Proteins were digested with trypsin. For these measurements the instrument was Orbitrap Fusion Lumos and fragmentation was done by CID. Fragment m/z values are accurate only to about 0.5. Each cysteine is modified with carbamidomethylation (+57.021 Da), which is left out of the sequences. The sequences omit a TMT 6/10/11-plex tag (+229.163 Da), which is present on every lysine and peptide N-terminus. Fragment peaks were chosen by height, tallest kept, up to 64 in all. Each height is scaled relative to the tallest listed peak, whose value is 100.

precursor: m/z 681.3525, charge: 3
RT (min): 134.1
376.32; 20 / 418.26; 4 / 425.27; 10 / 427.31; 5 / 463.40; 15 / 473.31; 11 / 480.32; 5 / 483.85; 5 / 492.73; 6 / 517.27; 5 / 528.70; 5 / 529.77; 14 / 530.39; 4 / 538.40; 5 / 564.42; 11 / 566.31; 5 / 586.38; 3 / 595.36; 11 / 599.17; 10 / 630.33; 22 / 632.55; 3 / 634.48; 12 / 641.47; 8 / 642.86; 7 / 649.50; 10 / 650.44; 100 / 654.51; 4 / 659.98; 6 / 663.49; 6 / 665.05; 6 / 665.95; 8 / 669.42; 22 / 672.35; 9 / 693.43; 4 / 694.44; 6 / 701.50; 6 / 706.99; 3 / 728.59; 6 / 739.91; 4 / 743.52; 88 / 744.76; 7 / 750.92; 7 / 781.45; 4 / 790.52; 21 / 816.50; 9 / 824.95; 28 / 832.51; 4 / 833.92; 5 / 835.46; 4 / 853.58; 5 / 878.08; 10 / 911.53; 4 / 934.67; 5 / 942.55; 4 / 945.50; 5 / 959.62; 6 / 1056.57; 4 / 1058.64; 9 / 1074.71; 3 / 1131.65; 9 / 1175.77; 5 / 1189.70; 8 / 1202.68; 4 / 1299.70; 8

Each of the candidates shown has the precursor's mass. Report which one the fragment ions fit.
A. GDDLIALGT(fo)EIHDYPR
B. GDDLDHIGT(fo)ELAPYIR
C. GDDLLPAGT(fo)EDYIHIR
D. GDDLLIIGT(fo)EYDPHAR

Select C (GDDLLPAGT(fo)EDYIHIR).

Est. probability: 0.90
Labelled peaks: {"y3": 425.27, "y7^2+": 473.31, "b3": 517.27, "y4": 538.40, "y9^2+": 566.31, "b4": 630.33, "y11^2+": 650.44, "y5": 701.50, "y12^2+": 706.99, "b5": 743.52, "y6": 816.50, "b14^2+": 878.08, "b7": 911.53, "b15^2+": 934.67, "y7": 945.50, "y8-H2O": 1056.57, "y8": 1074.71, "y9": 1131.65, "y10": 1202.68, "y11": 1299.70}